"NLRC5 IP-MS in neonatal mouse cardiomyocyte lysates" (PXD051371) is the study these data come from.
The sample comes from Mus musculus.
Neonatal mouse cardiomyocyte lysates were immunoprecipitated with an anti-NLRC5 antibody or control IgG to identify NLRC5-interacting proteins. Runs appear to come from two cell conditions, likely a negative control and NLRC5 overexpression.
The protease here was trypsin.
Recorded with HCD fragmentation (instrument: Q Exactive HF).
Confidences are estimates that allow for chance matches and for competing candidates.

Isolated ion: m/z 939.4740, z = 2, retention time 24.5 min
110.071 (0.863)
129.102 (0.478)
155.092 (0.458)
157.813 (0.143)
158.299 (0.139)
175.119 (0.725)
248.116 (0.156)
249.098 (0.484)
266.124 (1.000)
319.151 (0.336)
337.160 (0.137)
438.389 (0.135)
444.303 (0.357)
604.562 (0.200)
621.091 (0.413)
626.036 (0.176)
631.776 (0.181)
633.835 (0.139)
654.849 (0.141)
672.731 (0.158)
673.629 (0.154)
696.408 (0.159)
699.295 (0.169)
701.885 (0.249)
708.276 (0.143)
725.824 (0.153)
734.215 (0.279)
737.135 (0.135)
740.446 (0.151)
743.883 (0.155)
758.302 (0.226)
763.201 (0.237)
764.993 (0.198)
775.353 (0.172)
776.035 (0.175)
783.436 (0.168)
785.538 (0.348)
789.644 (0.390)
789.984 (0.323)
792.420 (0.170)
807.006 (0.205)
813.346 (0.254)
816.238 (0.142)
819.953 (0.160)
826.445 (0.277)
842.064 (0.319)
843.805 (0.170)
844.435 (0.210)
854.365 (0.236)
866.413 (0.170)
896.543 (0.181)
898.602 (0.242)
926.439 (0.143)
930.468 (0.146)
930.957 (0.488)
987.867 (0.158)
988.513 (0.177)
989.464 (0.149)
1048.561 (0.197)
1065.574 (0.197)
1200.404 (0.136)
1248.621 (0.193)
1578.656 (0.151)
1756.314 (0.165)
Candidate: HQAFEAELHANADRIR
Est. probability: 90%
Chemical formula: C80H124N28O25
Calculated monoisotopic mass: 1876.9292 Da
Error: +2.2 ppm
Intensity explained: 36%
Backbone bonds with an ion: 6 of 15
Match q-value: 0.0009
Precursor neutral mass: 1876.933 Da
Labelled peaks:
| m/z | ion |
|---|---|
| 110.071 | H immonium |
| 175.119 | y1 |
| 248.116 | b2-H2O |
| 249.098 | b2-NH3 |
| 266.124 | b2 |
| 319.151 | b3-H2O |
| 337.160 | b3 |
| 444.303 | y3 |
| 813.346 | b7 |
| 926.439 | b8 |
| 930.468 | precursor-H2O²⁺ |
| 930.957 | precursor-NH3²⁺ |
| 1048.561 | y9-NH3 |
| 1065.574 | y9 |
| 1248.621 | y11-NH3 |